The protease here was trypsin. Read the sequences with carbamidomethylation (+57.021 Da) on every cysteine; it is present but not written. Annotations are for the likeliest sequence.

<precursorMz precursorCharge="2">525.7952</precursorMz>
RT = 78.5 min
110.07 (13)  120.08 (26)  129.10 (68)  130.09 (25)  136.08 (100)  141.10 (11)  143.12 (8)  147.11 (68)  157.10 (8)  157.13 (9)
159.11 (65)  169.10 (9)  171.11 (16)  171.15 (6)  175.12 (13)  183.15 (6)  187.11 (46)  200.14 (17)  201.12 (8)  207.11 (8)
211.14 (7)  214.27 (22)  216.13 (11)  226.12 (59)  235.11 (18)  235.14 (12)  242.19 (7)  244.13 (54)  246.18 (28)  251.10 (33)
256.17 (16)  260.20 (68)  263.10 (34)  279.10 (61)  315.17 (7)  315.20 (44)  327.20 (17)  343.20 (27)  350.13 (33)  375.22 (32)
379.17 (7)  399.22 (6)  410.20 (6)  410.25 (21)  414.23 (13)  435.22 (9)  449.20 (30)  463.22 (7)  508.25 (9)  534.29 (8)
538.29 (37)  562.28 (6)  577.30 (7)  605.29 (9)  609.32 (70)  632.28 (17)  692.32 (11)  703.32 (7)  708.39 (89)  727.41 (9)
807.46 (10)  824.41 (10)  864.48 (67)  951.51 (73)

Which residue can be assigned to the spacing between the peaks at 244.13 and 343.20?
A residue mass of 99.07, that of valine (V), matches the observed gap of 99.07.

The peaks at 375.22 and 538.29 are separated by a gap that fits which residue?
The peaks are 163.07 apart, matching tyrosine (Y) with residue mass 163.06.

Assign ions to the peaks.
147.11	y1+
260.20	y2+
375.22	y3+
538.29	y4+
609.32	y5+
708.39	y6+
807.46	y7+
864.48	y8+
951.51	y9+
187.11	b2+
244.13	b3+
343.20	b4+
129.10	y1-H2O+
130.09	y1-NH3+
242.19	y2-H2O+
169.10	b2-H2O+
226.12	b3-H2O+
159.11	a2+
216.13	a3+
315.20	a4+
143.12	internal VA-CO
157.10	internal GV
171.11	internal VA
207.11	internal AY-CO
235.11	internal AY
251.10	internal YD-CO
256.17	internal GVV
279.10	internal YD
327.20	internal GVVA
350.13	internal AYD
449.20	internal VAYD
463.22	internal AYDI
136.08	imm Y

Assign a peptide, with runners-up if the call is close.
VSGVVAYDIK 99%

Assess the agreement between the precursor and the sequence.
The error is +0.1 ppm relative to the theoretical m/z of 525.7951.

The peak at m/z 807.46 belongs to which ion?
It is y7+ at m/z 807.46: the last 7 residues (VVAYDIK), charge 1+.

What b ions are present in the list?
b2, b3 and b4.

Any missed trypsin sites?
Count: 0.